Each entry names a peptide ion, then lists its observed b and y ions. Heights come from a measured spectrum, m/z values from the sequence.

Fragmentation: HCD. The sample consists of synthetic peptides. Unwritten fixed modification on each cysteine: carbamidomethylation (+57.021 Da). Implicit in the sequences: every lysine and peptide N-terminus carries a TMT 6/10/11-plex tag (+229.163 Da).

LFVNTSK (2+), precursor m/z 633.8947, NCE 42
343.254 | 100 = b1
376.276 | 32 = y1
463.308 | 28 = y2
490.323 | 69 = b2
564.355 | 21 = y3
589.391 | 22 = b3
678.398 | 30 = y4
703.434 | 17 = b4
777.467 | 16 = y5
804.482 | 5 = b5
891.514 | 3 = b6
924.535 | 15 = y6

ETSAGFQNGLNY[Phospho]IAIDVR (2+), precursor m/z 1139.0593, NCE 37
175.119 | 25 = y1
274.187 | 100 = y2
359.213 | 17 = b1
389.214 | 7 = y3
460.260 | 9 = b2
502.298 | 3 = y4
547.292 | 12 = b3
573.336 | 8 = y5
618.330 | 11 = b4
675.351 | 13 = b5
686.420 | 3 = y6
822.419 | 11 = b6
929.449 | 2 = y7
950.478 | 10 = b7
1043.492 | 4 = y8
1064.521 | 7 = b8
1121.542 | 5 = b9
1156.576 | 2 = y9
1213.598 | 6 = y10
1234.627 | 3 = b10
1327.641 | 3 = y11
1348.669 | 3 = b11
1659.789 | 3 = y14

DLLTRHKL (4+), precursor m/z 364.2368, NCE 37
132.102 | 2 = y1
313.713 | 6 = y3^2+
345.197 | 100 = b1
391.764 | 4 = y4^2+
414.761 | 6 = b5^2+
442.287 | 40 = y5^2+
458.281 | 33 = b2
483.290 | 1 = b6^2+
489.360 | 12 = y2
498.829 | 10 = y6^2+
571.365 | 5 = b3
626.419 | 7 = y3
672.413 | 1 = b4

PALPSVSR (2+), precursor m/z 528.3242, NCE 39
175.119 | 80 = y1
262.151 | 8 = y2
327.223 | 3 = b1
361.219 | 4 = y3
398.260 | 64 = b2
448.251 | 4 = y4
511.344 | 100 = b3
545.304 | 49 = y5
608.397 | 2 = b4
658.388 | 14 = y6
695.429 | 47 = b5
729.425 | 11 = y7
794.497 | 14 = b6

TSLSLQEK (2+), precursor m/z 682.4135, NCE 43
331.218 | 59 = b1
376.276 | 93 = y1
417.250 | 7 = y5^2+
418.250 | 97 = b2
505.318 | 51 = y2
531.334 | 57 = b3
618.366 | 100 = b4
633.377 | 42 = y3
731.450 | 33 = b5
746.461 | 23 = y4
833.493 | 33 = y5
859.509 | 28 = b6
946.577 | 9 = y6
988.551 | 13 = b7
1033.609 | 14 = y7

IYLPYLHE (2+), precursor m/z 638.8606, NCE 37
285.119 | 50 = y2
343.254 | 16 = b1
398.203 | 5 = y3
506.318 | 41 = b2
565.334 | 2 = b7^2+
619.402 | 100 = b3
658.320 | 5 = y5
716.454 | 10 = b4
879.518 | 62 = b5
992.602 | 25 = b6

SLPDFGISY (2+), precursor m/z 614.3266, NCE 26
182.081 | 15 = y1
269.113 | 48 = y2
430.286 | 7 = b2
642.366 | 18 = b4
789.434 | 11 = b5
846.456 | 100 = b6
959.540 | 69 = b7
1046.572 | 4 = b8

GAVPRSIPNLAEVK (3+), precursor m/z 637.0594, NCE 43
287.192 | 10 = b1
355.729 | 25 = b5^2+
358.229 | 48 = b2
376.276 | 58 = y1
399.245 | 11 = b6^2+
455.787 | 5 = b7^2+
457.297 | 100 = b3
475.344 | 42 = y2
500.305 | 2 = y7^2+
504.314 | 2 = b8^2+
554.350 | 2 = b4
561.335 | 23 = b9^2+
604.387 | 42 = y3
617.877 | 14 = b10^2+
653.396 | 20 = b11^2+
675.424 | 29 = y4
710.451 | 3 = b5
717.917 | 26 = b12^2+
726.940 | 7 = y11^2+
767.451 | 3 = b13^2+
776.475 | 5 = y12^2+
788.508 | 10 = y5
797.483 | 4 = b6
902.551 | 5 = y6
910.567 | 2 = b7
999.604 | 19 = y7
1112.688 | 1 = y8
1121.663 | 5 = b9
1199.720 | 2 = y9
1234.747 | 1 = b10
1434.827 | 3 = b12

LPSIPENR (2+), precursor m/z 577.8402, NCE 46
175.119 | 77 = y1
289.162 | 92 = y2
343.254 | 100 = b1
418.204 | 3 = y3
440.307 | 11 = b2
515.257 | 56 = y4
527.339 | 67 = b3
628.341 | 8 = y5
640.423 | 19 = b4
715.373 | 11 = y6
812.426 | 68 = y7
866.518 | 2 = b6

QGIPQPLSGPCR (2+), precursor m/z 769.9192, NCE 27
175.119 | 5 = y1
358.229 | 23 = b1
415.250 | 18 = b2
432.202 | 2 = y3
489.224 | 4 = y4
506.256 | 2 = y9^2+
528.334 | 100 = b3
576.256 | 5 = y5
753.446 | 19 = b5
786.393 | 17 = y7
914.451 | 3 = y8
963.582 | 4 = b7
1011.504 | 83 = y9
1050.615 | 5 = b8
1107.636 | 3 = b9
1124.588 | 3 = y10
1181.609 | 14 = y11
1364.719 | 2 = b11